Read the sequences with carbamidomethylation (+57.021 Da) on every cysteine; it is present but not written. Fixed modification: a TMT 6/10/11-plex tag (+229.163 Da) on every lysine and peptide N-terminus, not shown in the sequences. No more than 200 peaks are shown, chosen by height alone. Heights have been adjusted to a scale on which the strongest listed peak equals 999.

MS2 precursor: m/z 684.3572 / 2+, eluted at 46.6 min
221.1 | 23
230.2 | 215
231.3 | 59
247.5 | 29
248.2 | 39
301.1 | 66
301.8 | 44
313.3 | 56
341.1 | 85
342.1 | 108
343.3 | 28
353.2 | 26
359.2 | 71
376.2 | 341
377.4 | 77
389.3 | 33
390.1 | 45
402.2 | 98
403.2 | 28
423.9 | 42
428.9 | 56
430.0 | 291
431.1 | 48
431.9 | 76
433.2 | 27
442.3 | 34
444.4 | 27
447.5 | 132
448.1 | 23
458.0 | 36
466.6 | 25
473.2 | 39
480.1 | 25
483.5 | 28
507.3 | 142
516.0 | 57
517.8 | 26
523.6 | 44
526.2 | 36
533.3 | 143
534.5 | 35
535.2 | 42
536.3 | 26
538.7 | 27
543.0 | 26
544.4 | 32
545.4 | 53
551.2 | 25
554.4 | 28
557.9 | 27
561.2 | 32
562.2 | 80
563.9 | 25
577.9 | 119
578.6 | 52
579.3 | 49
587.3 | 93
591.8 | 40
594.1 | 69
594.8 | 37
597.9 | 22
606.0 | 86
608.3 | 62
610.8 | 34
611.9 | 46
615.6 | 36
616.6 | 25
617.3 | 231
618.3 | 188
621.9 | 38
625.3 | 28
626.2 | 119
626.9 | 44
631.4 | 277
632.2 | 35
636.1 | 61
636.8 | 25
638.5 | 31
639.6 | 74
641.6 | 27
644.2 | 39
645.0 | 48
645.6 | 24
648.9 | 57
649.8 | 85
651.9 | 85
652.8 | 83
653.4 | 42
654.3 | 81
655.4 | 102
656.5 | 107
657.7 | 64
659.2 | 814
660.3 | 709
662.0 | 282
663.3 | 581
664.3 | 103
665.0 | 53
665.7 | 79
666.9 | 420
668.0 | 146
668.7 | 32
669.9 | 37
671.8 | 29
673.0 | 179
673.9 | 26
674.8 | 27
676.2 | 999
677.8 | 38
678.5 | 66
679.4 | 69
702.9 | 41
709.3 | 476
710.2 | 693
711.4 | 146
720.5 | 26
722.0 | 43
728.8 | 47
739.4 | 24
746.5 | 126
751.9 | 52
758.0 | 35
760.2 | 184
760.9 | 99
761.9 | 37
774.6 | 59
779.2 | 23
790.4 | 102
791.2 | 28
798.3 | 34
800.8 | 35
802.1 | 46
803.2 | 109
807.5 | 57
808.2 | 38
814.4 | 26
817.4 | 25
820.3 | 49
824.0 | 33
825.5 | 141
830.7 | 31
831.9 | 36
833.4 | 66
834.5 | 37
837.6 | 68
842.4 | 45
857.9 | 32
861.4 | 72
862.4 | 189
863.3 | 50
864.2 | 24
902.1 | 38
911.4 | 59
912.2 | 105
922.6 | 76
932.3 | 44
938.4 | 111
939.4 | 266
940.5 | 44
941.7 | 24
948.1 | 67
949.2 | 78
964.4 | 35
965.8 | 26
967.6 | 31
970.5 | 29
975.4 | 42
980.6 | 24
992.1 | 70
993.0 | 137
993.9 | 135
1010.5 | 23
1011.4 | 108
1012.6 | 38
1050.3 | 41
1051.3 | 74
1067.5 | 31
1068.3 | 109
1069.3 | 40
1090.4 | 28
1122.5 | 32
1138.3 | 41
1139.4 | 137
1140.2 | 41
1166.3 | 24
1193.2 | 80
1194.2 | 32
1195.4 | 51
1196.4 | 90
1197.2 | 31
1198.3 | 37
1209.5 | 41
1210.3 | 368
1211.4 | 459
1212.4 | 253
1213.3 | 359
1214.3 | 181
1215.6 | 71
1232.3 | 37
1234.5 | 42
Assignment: AENDMAMK [secure]
Mods: only the fixed ones
Error: +0.6 ppm
Bond coverage: 6 of 7
Order taken from the database: N3-D4
Assignments: 376.2 [y1]; 507.3 [y2]; 709.3 [y4]; 938.4 [y6]; 301.1 [b1]; 430.0 [b2]; 659.2 [b4]; 790.4 [b5]; 861.4 [b6]; 526.2 [b3-H2O]; 402.2 [a2]; 676.2 [precursor-NH3++]; 377.4 [y1 isotope]; 431.1 [b2 isotope]; 791.2 [b5 isotope]

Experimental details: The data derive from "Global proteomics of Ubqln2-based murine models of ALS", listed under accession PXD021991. The study covers Homo sapiens and Mus musculus. Sample conditions: material: hippocampus; tmt channels: Ubqln2 knockout and wild type littermates mixed; method: TMT10-plex SPS-MS3, Orbitrap Fusion; fraction: 11. Digest: trypsin. Fragmentation was done with CID. Fragment masses are of low resolution, good to about 0.5 m/z.